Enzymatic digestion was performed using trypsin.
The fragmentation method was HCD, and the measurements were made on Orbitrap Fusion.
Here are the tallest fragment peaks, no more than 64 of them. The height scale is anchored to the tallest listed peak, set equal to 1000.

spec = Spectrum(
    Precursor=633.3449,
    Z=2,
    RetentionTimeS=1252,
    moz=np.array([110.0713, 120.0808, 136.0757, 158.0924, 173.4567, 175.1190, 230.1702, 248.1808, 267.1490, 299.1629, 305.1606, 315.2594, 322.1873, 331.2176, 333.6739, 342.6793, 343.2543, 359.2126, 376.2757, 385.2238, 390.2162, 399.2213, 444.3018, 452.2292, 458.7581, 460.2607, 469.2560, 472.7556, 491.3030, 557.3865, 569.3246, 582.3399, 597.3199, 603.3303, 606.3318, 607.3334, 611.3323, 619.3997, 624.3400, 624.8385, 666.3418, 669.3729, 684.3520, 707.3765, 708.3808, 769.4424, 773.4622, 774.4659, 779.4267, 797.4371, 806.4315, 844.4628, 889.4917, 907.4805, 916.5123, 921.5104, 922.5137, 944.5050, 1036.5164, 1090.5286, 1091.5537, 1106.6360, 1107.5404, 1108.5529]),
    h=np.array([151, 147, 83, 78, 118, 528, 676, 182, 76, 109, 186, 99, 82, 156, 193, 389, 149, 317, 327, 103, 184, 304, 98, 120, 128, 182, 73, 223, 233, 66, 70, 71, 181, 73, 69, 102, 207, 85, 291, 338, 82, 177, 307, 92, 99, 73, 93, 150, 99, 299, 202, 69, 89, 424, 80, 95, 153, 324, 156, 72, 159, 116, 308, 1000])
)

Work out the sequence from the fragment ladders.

Charge 2+ and m/z 633.3449 put the neutral mass of the precursor at 1264.675 Da.

From a start of water plus a proton (19.018), the y ions read from the C-terminal end:
y1 175.1190: +156.1012 = R
y2 322.1873: +147.0683 = F
y3 469.2560: +147.0687 = F
y4 582.3399: +113.0839 = L/I
y5 669.3729: +87.0330 = S
y6 806.4315: +137.0586 = H
y7 907.4805: +101.0490 = T
Delta mass, final y ion to intact peptide (MH+): 358.20 = E with the terminal +229.16

The b series goes from the N-terminus, and its starting value is a proton (1.007):
b1 359.2126: +358.2053 = E with the terminal +229.16
b2 460.2607: +101.0481 = T
b3 597.3199: +137.0592 = H
b4 684.3520: +87.0321 = S
b5 797.4371: +113.0851 = L/I
b6 944.5050: +147.0679 = F
From the final b ion to the full peptide (MH+, water subtracted): 303.17 = maybe F + R; order not shown

We match the spectrum to [TMT6plex]-ETHSLFFR, calculated mass 1264.677 Da. These steps cannot tell L from I.

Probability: 99%
Matched peaks: imm. H 110.0713; imm. F 120.0808; y1-NH3 158.0924; y1 175.1190; intact tag 230.1702; y2-NH3 305.1606; y2 322.1873; a1 331.2176; b4-H2O²⁺ 333.6739; b4²⁺ 342.6793; b1 359.2126; b5-H2O²⁺ 390.2162; b5²⁺ 399.2213; y3-NH3 452.2292; b2 460.2607; y3 469.2560; b6²⁺ 472.7556; a3 569.3246; y4 582.3399; b3 597.3199; prec-H2O²⁺ 624.3400; prec-NH3²⁺ 624.8385; b4-H2O 666.3418; y5 669.3729; b4 684.3520; a5 769.4424; b5-H2O 779.4267; b5 797.4371; y6 806.4315; y7 907.4805; a6 916.5123; b6 944.5050